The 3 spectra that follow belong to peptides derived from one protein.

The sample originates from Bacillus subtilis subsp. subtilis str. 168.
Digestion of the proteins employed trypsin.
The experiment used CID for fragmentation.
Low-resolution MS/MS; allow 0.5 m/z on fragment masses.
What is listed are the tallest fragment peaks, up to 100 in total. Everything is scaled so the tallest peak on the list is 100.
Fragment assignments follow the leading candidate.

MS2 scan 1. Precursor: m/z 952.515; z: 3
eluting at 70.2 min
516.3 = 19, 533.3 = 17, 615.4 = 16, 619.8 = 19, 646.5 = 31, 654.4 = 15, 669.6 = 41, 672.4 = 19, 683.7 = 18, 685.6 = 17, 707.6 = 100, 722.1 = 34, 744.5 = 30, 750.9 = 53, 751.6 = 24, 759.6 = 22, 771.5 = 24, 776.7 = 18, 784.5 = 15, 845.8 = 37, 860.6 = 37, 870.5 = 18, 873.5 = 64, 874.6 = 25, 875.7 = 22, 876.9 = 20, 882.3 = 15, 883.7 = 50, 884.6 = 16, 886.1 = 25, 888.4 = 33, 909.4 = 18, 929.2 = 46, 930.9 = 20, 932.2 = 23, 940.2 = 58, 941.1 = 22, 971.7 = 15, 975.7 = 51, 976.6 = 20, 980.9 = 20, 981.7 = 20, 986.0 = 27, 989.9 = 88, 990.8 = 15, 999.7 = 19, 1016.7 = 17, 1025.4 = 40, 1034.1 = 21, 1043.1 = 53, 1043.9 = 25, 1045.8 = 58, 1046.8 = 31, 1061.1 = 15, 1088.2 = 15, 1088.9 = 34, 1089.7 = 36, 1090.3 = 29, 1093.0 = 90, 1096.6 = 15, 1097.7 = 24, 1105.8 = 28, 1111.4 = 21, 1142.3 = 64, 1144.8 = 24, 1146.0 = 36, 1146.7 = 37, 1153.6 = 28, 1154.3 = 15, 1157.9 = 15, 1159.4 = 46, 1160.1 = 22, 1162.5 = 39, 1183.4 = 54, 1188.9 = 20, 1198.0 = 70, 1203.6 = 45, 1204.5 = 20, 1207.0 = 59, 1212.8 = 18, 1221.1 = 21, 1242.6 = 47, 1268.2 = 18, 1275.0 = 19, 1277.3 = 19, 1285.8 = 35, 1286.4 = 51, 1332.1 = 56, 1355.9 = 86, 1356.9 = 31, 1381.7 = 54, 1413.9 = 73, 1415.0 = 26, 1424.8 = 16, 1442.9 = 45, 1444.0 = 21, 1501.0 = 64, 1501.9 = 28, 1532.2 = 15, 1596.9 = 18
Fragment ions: 533.3: y5; 646.5: y6; 672.4: b7; 707.6: y13++; 722.1: b14++; 750.9: y14++; 759.6: y7; 771.5: b8; 860.6: y8; 929.2: y17++; 932.2: b18-H2O++; 971.7: a10; 975.7: y9; 976.6: y9 isotope; 986.0: y18++; 999.7: b10; 1043.1: y19++; 1088.9: y10; 1093.0: y20++; 1105.8: b21++; 1142.3: y21++; 1162.5: b22++; 1188.9: b23-H2O++; 1198.0: b23++; 1207.0: y22++; 1242.6: y23++; 1285.8: y24++; 1355.9: b13; 1356.9: b13 isotope; 1413.9: y13; 1415.0: y13 isotope; 1442.9: b14; 1444.0: b14 isotope; 1501.0: y14; 1501.9: y14 isotope
Rank 1: DGISAEVVDLRTVSPLDIDTIIASVEK - 0.99

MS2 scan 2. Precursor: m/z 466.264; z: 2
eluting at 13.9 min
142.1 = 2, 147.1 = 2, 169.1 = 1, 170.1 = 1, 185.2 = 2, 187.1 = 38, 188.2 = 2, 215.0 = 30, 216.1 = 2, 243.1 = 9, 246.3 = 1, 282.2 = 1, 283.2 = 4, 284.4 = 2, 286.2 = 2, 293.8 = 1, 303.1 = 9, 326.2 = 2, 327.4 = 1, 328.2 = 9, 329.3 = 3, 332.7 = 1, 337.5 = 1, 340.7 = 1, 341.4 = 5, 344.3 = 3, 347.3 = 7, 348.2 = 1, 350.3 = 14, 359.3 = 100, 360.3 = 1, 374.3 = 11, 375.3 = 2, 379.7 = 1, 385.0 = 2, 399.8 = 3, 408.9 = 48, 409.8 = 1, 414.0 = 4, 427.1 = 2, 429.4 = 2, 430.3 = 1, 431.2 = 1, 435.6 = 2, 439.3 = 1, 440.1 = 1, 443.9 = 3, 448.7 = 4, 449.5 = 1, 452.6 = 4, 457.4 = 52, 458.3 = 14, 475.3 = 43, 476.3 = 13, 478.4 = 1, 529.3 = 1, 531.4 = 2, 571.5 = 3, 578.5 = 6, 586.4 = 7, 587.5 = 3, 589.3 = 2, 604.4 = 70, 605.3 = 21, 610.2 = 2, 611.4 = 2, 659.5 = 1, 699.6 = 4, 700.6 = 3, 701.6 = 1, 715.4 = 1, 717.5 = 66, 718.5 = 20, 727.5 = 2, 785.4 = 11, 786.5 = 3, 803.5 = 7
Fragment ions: 147.1: y1; 187.1: a2; 215.0: b2; 303.1: y2 or y5++; 328.2: b3; 350.3: y6-H2O++; 359.3: y6++; 374.3: y3; 375.3: y3 isotope; 408.9: y7++; 457.4: p-H2O++; 475.3: y4; 476.3: y4 isotope; 586.4: y5-H2O; 587.5: y5-H2O isotope; 604.4: y5; 605.3: y5 isotope; 717.5: y6; 718.5: y6 isotope; 785.4: b7; 786.5: b7 isotope
Rank 1: DVLETARK - 0.99

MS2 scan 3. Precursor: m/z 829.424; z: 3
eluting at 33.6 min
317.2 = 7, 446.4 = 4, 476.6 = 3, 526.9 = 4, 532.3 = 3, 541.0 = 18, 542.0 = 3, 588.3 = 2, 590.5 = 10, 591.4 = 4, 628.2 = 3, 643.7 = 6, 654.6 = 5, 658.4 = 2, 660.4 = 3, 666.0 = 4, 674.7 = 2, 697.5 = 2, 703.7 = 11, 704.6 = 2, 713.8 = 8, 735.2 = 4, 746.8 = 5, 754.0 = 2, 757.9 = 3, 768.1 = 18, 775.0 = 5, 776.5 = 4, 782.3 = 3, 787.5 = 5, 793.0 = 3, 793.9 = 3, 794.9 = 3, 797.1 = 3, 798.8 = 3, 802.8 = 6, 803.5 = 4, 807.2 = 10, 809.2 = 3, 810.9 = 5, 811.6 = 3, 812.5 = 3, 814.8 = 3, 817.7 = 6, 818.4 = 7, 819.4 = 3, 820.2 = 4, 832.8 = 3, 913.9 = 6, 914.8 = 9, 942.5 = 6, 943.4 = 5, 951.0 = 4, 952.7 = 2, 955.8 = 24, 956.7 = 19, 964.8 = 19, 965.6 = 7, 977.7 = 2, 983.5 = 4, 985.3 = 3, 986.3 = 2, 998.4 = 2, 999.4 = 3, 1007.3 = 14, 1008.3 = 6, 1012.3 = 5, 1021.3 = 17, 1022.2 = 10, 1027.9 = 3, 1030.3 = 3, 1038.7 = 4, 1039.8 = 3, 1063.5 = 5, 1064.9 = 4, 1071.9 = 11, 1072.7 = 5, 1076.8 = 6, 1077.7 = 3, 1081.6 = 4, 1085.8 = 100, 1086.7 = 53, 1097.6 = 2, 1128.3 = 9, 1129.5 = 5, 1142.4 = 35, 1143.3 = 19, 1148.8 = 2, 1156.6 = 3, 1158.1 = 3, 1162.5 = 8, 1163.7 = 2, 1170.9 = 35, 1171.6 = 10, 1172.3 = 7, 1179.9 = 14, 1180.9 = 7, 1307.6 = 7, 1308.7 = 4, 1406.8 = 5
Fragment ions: 317.2: y3; 446.4: y4; 541.0: b8++; 590.5: b9++; 660.4: y6; 703.7: b11++ or y12++; 768.1: b12++; 955.8: b15-H2O++ or b15-NH3++; 964.8: b15++; 1021.3: b16++; 1081.6: y9; 1085.8: b17++; 1142.4: b18++; 1170.9: b19++; 1179.9: b9; 1180.9: b9 isotope; 1307.6: y11; 1308.7: y11 isotope; 1406.8: y12
Rank 1: LYRSFRQEVPEEEYTIELGK - 0.99

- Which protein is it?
  Pyruvate dehydrogenase E1 component subunit beta (pdhB, P21882).

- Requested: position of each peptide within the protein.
  LYRSFRQEVPEEEYTIELGK (176-195), DGISAEVVDLRTVSPLDIDTIIASVEK (227-253), DVLETARK (314-321).

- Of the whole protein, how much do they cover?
  17%, that is 55 of 325 residues.